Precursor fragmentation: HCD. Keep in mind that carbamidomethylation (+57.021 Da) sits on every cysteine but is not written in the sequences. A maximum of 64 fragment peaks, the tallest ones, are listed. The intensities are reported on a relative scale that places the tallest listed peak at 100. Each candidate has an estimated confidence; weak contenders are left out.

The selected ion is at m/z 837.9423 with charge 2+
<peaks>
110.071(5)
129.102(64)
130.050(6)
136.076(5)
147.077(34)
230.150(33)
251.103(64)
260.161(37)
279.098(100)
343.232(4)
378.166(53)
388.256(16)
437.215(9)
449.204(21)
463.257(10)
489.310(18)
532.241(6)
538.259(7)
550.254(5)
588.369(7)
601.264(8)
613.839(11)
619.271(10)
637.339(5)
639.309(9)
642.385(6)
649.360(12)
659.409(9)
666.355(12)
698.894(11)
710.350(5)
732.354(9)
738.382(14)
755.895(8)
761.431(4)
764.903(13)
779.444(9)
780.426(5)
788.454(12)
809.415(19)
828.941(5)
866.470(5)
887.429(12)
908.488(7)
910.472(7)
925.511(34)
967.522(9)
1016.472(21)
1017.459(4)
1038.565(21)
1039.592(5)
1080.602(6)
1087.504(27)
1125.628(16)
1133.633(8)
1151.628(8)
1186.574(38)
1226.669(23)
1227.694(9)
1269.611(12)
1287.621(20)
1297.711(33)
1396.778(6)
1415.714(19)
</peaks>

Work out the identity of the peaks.
ion	m/z
b2	279.098
a2	251.103
b3	378.166
b11	1186.574
y2	260.161
y8	925.511
y1	147.077
y12	1297.711
internal-TK	230.150
b10	1087.504
y11	1226.669
b9	1016.472
b4	449.204
b12	1287.621
b13	1415.714
y3	388.256
y10	1125.628
b14²⁺	764.903
y12²⁺	649.360
b12-H2O	1269.611
b8	887.429
y7	788.454
y11²⁺	613.839
y13²⁺	698.894
y8²⁺	463.257
b6-H2O	619.271
y6	659.409
b7-H2O	732.354
internal-HEAV	437.215
b14-H2O²⁺	755.895
y5	588.369
y8-NH3	908.488
y1-NH3	130.050
y13	1396.778
y6-NH3	642.385
b5-H2O	532.241
y14²⁺	780.426
Y immonium	136.076
precursor-H2O²⁺	828.941
b5	550.254
H immonium	110.071
internal-TKI	343.232

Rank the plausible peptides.
DYVATSIHEAVTKIQ [99%]

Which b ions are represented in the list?
b2, b3, b4, b5, b8, b9, b10, b11, b12, b13 and b14.